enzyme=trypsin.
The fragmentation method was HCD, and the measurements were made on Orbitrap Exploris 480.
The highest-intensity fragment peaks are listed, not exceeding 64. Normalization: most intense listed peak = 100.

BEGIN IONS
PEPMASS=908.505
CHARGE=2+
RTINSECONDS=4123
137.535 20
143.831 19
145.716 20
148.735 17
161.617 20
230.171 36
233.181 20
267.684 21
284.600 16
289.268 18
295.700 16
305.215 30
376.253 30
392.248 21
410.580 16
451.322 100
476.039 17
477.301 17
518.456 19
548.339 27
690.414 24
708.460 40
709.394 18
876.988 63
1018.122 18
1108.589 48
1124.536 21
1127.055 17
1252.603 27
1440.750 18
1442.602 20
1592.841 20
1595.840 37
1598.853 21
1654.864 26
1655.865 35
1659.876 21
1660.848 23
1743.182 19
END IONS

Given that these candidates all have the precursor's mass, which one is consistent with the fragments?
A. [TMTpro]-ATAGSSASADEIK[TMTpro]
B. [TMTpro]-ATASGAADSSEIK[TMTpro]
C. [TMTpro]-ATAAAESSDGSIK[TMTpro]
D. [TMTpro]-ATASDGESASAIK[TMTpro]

Choose C, [TMTpro]-ATAAAESSDGSIK[TMTpro]. Ion types: b and y; matched: 6 for A, 6 for B, 8 for C and 6 for D.

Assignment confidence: near certain
Fragment annotation:
305.215 → intact tag
376.253 → b1
451.322 → y1
477.301 → b2
548.339 → b3
690.414 → b5
708.460 → y4
1108.589 → y8-H2O
1252.603 → b11
1440.750 → y12